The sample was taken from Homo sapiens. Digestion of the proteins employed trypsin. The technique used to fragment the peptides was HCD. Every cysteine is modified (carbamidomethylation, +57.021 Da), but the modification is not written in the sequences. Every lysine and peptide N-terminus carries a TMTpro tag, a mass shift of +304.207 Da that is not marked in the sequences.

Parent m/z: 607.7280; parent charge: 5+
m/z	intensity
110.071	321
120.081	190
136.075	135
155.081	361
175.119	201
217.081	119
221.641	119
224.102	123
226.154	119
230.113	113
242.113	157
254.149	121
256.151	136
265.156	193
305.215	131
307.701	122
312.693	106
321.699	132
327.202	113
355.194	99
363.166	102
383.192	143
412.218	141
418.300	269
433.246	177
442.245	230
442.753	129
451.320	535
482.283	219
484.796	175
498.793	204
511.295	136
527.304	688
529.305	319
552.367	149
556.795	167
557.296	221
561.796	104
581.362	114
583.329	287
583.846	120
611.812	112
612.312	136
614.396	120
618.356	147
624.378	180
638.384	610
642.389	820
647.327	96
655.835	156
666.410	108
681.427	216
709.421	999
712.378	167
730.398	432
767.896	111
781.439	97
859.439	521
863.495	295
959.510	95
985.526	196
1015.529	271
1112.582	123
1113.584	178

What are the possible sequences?
1. HSLPSGLGLSETQITSHGFDNTK 0.99

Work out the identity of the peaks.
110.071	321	H immonium
120.081	190	F immonium
136.075	135	n/a
155.081	361	n/a
175.119	201	n/a
217.081	119	int SE
221.641	119	b1^2+
224.102	123	int PSG-H2O
226.154	119	n/a
230.113	113	int TQ
242.113	157	int PSG
254.149	121	n/a
256.151	136	b2-H2O^2+
265.156	193	b2^2+
305.215	131	cleaved tag
307.701	122	n/a
312.693	106	b3-H2O^2+
321.699	132	b3^2+
327.202	113	n/a
355.194	99	n/a
363.166	102	n/a
383.192	143	n/a
412.218	141	int PSGLG
418.300	269	n/a
433.246	177	b6-H2O^2+
442.245	230	n/a
442.753	129	n/a
451.320	535	y1
482.283	219	n/a
484.796	175	n/a
498.793	204	b7^2+
511.295	136	b2-H2O
527.304	688	b8^2+
529.305	319	b2
552.367	149	y2
556.795	167	n/a
557.296	221	n/a
561.796	104	y7^2+
581.362	114	n/a
583.329	287	n/a
583.846	120	b9^2+
611.812	112	n/a
612.312	136	n/a
614.396	120	a3
618.356	147	b10-H2O^2+
624.378	180	b3-H2O
638.384	610	n/a
642.389	820	b3
647.327	96	y9-NH3^2+
655.835	156	y9^2+
666.410	108	y3
681.427	216	n/a
709.421	999	n/a
712.378	167	y10^2+
730.398	432	n/a
767.896	111	y11-NH3^2+
781.439	97	y4
859.439	521	n/a
863.495	295	n/a
959.510	95	n/a
985.526	196	y6
1015.529	271	n/a
1112.582	123	n/a
1113.584	178	n/a